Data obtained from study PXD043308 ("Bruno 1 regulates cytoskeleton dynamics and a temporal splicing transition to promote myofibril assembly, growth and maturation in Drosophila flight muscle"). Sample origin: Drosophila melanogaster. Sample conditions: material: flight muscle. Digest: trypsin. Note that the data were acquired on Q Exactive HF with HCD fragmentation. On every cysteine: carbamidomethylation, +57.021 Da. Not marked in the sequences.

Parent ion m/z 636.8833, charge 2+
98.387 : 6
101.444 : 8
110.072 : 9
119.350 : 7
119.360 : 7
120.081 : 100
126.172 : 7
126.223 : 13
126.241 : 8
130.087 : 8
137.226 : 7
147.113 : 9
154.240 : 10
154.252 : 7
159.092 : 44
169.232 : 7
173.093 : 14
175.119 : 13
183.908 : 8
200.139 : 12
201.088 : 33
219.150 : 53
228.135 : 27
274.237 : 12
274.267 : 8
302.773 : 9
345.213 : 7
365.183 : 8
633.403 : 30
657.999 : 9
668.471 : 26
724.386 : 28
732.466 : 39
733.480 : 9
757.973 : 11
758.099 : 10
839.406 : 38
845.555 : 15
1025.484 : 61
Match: EALNIVLM[Oxidation]LIK (99%)
PTMs: oxidation on M8
Chemical formula: C58H105N13O16S
Calculated monoisotopic mass: 1271.7523 Da
Mass error: -0.2 ppm
Matched intensity: 24%
Bond coverage: 5 of 10
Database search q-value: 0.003
From protein: Proteasome-associated protein ECM29 homolog (CG8858, Q9V677)
Location: 1827-1837
Protein's organism: Drosophila melanogaster
Measured neutral mass: 1271.752 Da
Interpreted peaks:
y1-NH3 130.09
y1 147.11
a2 173.09
b2 201.09
y5 633.40
y6-CH4SO 668.47
y6 732.47
y7 845.56